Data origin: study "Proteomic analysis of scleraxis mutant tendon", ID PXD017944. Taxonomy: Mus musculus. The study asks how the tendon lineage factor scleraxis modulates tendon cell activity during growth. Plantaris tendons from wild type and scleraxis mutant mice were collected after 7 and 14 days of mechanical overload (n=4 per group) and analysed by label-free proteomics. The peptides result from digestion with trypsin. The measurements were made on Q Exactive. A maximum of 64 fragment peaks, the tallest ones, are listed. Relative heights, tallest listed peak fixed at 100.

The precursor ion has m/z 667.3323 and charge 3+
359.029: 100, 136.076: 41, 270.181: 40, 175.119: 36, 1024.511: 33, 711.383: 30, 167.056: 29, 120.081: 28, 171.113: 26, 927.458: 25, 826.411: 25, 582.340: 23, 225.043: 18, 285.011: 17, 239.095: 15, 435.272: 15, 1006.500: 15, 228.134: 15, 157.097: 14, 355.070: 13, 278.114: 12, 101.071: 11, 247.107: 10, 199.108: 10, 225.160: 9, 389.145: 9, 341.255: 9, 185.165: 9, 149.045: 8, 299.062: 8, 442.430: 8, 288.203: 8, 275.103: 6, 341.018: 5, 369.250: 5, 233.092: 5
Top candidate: VGLVQYNSDPTDEFFLR
Conf.: very high
Modifications: none
Calculated monoisotopic mass: 1998.9687 Da
Mass error: +3.2 ppm
Share of listed intensity explained: 61%
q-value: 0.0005
Source protein: Collagen alpha-3(VI) chain (Col6a3, E9PWQ3)
Position in protein: 1675-1691
Species: Mus musculus
Order not shown by the fragments: V1-G2, Q5-D9
Ion assignments:
m/z 101.071: Q immonium
m/z 120.081: F immonium
m/z 136.076: Y immonium
m/z 157.097: b2
m/z 171.113: internal GL
m/z 175.119: y1
m/z 199.108: internal PT
m/z 228.134: internal VQ
m/z 270.181: b3
m/z 278.114: internal YN
m/z 288.203: y2
m/z 341.255: a4
m/z 369.250: b4
m/z 435.272: y3
m/z 582.340: y4
m/z 711.383: y5
m/z 826.411: y6
m/z 927.458: y7
m/z 1006.500: y8-H2O
m/z 1024.511: y8